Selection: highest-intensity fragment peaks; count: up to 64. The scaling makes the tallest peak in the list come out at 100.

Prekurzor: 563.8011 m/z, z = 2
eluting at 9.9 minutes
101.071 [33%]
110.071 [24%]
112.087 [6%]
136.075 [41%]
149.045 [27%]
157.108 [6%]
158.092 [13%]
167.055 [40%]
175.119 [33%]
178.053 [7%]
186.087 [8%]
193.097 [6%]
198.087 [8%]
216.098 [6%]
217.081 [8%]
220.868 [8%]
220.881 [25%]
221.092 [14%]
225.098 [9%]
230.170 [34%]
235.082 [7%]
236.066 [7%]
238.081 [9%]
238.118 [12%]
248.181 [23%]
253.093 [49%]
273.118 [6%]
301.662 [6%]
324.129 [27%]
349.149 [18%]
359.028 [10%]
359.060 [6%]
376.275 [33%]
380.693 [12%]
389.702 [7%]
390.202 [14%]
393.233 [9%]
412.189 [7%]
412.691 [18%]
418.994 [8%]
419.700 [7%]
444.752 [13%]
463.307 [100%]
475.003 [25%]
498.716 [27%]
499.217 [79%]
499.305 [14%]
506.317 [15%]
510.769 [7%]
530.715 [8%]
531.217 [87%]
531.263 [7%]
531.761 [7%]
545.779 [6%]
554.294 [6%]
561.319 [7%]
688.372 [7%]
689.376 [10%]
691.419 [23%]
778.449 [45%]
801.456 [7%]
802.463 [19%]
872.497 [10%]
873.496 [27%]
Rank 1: YGQSEVSK[TMT6plex]
Estimated probability: 0.98
Share of listed intensity explained: 30%; Backbone bonds with an ion: 5 of 7; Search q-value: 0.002; Order not shown by the fragments: Y1-G2, E5-V6
Assignments: y1 = 376.275, y2 = 463.307, y4 = 691.419, y5 = 778.449, b2 = 221.092, b3 = 349.149, y6-H2O 2+ = 444.752, a2 = 193.097, internal GQS = 273.118, immonium Q = 101.071, immonium Y = 136.075, tag ion = 230.170

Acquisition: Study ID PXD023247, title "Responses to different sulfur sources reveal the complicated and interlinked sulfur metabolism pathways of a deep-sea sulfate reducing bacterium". The sample was sourced from Oceanidesulfovibrio marinus. Conditions of this sample: run type: fraction series; strain: CS1; material: cells. Enzymatic digestion was performed using trypsin. Instrument: Q Exactive Plus, HCD.